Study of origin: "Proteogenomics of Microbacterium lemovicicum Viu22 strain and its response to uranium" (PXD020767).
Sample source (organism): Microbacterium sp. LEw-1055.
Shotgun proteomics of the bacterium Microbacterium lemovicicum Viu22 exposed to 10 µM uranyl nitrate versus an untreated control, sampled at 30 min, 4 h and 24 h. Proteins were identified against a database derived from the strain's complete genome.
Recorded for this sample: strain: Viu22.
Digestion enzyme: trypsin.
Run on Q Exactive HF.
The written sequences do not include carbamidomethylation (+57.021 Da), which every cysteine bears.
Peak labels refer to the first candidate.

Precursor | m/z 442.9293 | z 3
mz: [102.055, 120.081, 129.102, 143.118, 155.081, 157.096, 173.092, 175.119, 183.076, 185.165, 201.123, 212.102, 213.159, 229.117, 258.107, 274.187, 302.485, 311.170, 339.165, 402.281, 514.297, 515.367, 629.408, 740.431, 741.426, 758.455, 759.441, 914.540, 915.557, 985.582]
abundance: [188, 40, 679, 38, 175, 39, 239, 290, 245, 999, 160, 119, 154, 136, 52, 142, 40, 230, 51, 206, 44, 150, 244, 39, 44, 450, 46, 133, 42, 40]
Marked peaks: 185.165 is a2, 129.102 is int GV-28, 758.455 is y6, 175.119 is y1, 629.408 is y5, 402.281 is y3, 102.055 is immonium E, 201.123 is int VE-28, 213.159 is b2, 515.367 is y4, 274.187 is y2, 229.117 is int VE, 914.540 is y8, 258.107 is int EAG, 741.426 is y6-17, 985.582 is y9, 157.096 is int GV
Assignment: LVEAGVENIKVR 99%
Elemental formula: C58H103N17O18; Error: -0.5 ppm; Matched intensity: 75%; Order not shown by the fragments: L1-V2, G5-V6